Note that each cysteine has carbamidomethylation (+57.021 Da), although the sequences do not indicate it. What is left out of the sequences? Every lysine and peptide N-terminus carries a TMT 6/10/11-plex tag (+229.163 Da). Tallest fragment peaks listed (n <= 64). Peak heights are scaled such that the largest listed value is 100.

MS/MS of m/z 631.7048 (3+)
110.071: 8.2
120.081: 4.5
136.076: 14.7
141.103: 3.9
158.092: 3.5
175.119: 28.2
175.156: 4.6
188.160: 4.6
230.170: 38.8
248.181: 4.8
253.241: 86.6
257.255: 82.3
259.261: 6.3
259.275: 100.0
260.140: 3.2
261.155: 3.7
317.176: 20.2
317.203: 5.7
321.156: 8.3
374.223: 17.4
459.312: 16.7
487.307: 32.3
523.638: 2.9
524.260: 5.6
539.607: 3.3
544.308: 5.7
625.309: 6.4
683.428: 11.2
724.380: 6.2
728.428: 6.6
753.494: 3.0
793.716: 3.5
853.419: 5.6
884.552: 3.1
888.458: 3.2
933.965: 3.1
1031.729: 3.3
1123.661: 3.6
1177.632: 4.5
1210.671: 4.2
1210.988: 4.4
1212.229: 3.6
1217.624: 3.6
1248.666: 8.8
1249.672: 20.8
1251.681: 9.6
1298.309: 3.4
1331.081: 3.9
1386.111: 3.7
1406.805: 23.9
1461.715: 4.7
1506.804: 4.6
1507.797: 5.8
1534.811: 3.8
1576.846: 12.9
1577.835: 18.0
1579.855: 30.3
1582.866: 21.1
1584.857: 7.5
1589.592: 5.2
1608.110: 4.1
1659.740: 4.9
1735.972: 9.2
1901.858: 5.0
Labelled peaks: cleaved tag = 230.170, b3 = 487.307, y1 = 175.119, y9 = 1406.805, b2 = 374.223, a3 = 459.312, imm Y = 136.076, b5 = 683.428, y2-17 = 321.156, y4 = 625.309, y5 = 724.380, b1 = 317.203, y6 = 853.419, y3 = 524.260, y7 = 1210.671, y1-17 = 158.092
Peptide candidates:
1) SGIPVKEVTWYR | 0.99
Modifications: only the fixed ones
Molecular formula: C83[13C]8H143N19[15N]2O22
Intensity explained: 28%
Bonds covered: 9 of 11
Observed mass: 1892.093 Da
Stretches of unproven order: P4-V5, W10-Y11

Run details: The specimen is from Mytilus galloprovincialis. Experimental condition: run type: fraction series; material: gills; mixed conditions: control, solvent control (acetone) and TDCPP 10 µg/L at 7 and 28 days; extract: high pH reversed-phase peptide fraction; fraction: fraction 7. Peptides were produced with trypsin as the protease. Run on LTQ Orbitrap Elite.